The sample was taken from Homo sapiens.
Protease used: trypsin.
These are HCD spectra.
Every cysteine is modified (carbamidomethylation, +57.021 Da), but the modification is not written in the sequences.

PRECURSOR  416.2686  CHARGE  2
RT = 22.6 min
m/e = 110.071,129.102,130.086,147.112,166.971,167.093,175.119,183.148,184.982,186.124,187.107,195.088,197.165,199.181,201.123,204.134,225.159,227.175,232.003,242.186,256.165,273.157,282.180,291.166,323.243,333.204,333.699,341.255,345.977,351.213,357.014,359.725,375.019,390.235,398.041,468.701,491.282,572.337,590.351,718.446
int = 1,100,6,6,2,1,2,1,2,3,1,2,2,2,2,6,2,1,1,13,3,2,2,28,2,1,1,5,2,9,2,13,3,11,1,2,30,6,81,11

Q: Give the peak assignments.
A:
ion	m/z
y1	147.112
y2	204.134
y3	291.166
y4	390.235
y5	491.282
y6	590.351
y7	718.446
y7++	359.725
b2	242.186
b3	341.255
y1-H2O	129.102
y1-NH3	130.086
y2-H2O	186.124
y2-NH3	187.107
y3-H2O	273.157
y6-H2O	572.337
y7-NH3++	351.213
b2-NH3	225.159
b3-H2O	323.243
internal VT	201.123

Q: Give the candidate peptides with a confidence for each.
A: LKVTVSGK
Confidence: secure
Also possible: none close

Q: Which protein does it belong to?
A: Ephrin-A1 (EFNA1, P20827), residues 143 to 150.

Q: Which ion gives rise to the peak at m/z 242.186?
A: For m/z 242.186, the assignment is b2: the first 2 residues (LK), charge 1+.